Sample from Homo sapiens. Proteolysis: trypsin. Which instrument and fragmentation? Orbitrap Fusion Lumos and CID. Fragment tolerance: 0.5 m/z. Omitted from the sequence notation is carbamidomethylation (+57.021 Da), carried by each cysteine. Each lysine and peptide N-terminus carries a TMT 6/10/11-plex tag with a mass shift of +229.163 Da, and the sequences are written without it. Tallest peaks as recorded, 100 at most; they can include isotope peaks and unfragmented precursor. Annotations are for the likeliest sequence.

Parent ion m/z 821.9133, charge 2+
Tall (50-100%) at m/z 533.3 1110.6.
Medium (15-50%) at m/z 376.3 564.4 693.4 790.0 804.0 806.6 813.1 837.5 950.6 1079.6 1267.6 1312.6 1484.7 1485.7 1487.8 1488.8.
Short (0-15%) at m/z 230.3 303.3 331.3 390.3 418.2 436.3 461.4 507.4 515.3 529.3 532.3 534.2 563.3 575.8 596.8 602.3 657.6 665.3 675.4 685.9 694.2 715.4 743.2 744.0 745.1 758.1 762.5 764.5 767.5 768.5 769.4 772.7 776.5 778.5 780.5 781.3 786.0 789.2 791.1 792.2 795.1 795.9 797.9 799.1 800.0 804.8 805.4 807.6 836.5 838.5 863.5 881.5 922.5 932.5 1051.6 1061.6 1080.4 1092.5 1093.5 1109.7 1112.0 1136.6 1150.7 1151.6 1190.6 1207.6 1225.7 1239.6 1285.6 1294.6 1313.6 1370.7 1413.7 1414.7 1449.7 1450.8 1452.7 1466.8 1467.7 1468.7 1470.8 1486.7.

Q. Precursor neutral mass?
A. 1641.812 Da, obtained as 2 × (m/z − 1.00728).

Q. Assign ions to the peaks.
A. y1 +K (376.3), y2 +M (507.4), y3 +G (564.4), y5 +SE (780.5), y6 +G (837.5), y8 +CI (1110.6), y9 +D (1225.7), y10 +S (1312.6), b1 +T (331.3), b2 +S (418.2), b3 +D (533.3), b5 +CI (806.6), b6 +G (863.5), b8 +SE (1079.6), b9 +G (1136.6), b10 +M (1267.6), y8-18 (1092.5), y8-17 (1093.5), y9-18 (1207.6), b3-18 (515.3), b8-18 (1061.6), a1 (303.3), a4 (665.3), a5 (778.5), a7 (922.5), a8 (1051.6), a10 (1239.6), b4 or y4 (693.4), y7 or b7 (950.6), p-18^2 (813.1), b3 M+1 (534.2), y5 M+1 (781.3), b5 M+1 (807.6), y6 M+1 (838.5), b8 M+1 (1080.4), y10 M+1 (1313.6)

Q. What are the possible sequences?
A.
- TSDCIGSEGMK (confident)